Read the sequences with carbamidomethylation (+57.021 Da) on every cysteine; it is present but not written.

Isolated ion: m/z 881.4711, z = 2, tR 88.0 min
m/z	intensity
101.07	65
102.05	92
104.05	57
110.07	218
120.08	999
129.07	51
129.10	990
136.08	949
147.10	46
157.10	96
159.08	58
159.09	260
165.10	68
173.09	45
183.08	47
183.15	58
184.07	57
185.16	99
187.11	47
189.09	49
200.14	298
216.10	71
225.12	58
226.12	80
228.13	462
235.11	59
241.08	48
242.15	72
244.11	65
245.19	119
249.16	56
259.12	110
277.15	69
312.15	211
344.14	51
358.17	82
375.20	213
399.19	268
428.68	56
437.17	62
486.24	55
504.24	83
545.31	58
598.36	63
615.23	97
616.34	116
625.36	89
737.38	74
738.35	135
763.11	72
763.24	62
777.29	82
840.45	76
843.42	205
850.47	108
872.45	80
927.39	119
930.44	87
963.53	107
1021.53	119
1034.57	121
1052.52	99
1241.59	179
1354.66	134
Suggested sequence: QVFEPLESPVDLYIL (high, 90%)
Mods: none
Elemental formula: C84H128N16O25
Error: +2.3 ppm
Cleavages seen: 6 of 14
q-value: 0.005
Source protein: Integrin beta-4 (Itgb4, A2A863)
Location: 122-136
Taxon: Mus musculus
Order not fixed by the main ion series: Q1-V2, P5-E7, S8-D11, L12-Y13
Assigned peaks:
mz,ion
101.07,a(1)
102.05,imm. E
120.08,imm. F
136.08,imm. Y
200.14,a(2)
228.13,b(2)
245.19,y(2)
249.16,int(LY-CO)
277.15,int(LY)
312.15,int(PVD)
358.17,b(3)-NH3
375.20,b(3)
399.19,int(SPVD)
486.24,b(4)-H2O
504.24,b(4)
843.42,b(7)
872.45,prec-H2O^2
1241.59,b(11)

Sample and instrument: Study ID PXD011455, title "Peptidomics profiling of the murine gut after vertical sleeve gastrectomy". Sample organism: Mus musculus. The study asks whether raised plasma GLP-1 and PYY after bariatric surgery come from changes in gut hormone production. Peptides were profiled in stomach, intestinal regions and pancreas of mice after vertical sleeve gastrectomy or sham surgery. Conditions of this sample: extract: 80% acetonitrile supernatant, HLB solid phase extraction, reduced and alkylated peptides. No digest: the peptides were measured without adding a protease. Acquisition instrument: Q Exactive.